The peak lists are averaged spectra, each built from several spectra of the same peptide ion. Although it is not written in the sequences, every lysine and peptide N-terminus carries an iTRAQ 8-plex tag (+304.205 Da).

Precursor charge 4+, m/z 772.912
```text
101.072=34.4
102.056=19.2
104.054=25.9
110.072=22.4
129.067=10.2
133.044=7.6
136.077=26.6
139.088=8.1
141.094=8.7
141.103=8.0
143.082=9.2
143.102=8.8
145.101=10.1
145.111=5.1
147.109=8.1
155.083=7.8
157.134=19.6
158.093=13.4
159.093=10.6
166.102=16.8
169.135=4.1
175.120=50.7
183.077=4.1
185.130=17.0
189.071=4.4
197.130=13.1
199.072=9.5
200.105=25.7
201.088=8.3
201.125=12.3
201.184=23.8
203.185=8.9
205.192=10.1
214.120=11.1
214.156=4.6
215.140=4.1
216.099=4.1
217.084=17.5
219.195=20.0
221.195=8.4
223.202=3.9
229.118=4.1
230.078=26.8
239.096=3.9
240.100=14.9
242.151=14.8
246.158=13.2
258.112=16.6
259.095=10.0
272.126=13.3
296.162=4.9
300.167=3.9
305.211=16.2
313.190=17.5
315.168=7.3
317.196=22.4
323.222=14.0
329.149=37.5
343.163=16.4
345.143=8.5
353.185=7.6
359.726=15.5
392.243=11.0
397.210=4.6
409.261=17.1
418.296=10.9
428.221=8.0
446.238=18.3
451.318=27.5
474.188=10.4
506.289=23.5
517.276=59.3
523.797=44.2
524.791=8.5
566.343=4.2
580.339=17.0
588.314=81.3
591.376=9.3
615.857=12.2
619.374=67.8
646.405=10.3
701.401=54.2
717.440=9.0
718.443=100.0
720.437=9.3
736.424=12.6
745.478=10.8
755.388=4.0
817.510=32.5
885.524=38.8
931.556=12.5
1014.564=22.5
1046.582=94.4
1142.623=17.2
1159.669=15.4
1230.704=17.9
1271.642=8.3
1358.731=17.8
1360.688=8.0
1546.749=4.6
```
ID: SGGLVVNDIAQLAGMSEQEIALAAEAAR (0.99)
Calculated mass: 3087.6177 Da
Intensity explained: 69%
Bonds covered: 20 of 27
From protein: Dipeptidyl carboxypeptidase (dcp, P24171)
Species: Escherichia coli
Residues the ladder does not order: Q11-A13, G14-E17, I20-A21
Fragment matches:
  101.07 Imm-Q
  102.06 Imm-E
  104.05 Imm-M
  129.07 internal-AG
  143.08 internal-AA
  157.13 internal-IA-CO
  158.09 y1-NH3
  175.12 y1
  183.08 internal-AE-H2O
  185.13 internal-IA
  189.07 internal-GM
  199.07 internal-SE-H2O
  200.11 internal-AQ
  201.09 internal-AE
  201.13 internal-DI-CO
  214.12 internal-VN
  214.16 internal-QL-CO
  217.08 internal-SE
  229.12 internal-DI
  230.08 internal-ND
  240.10 internal-EQ-H2O
  242.15 internal-QL
  246.16 y2
  258.11 internal-EQ
  272.13 internal-AAE
  300.17 y3-NH3
  305.21 tag ion
  313.19 internal-VVN
  317.20 y3
  329.15 internal-VND
  343.16 internal-NDI
  345.14 internal-SEQ
  392.24 b1
  428.22 y4-H2O
  446.24 y4
  474.19 internal-SEQE
  506.29 b3
  517.28 y5
  588.31 y6
  591.38 a4
  619.37 b4
  701.40 y7
  718.44 b5
  817.51 b6
  885.52 y9
  931.56 b7
  1014.56 y10
  1046.58 b8
  1142.62 y11
  1159.67 b9
  1230.70 b10
  1546.75 y15

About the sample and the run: Taxon: Escherichia coli. Fragmentation was carried out by HCD.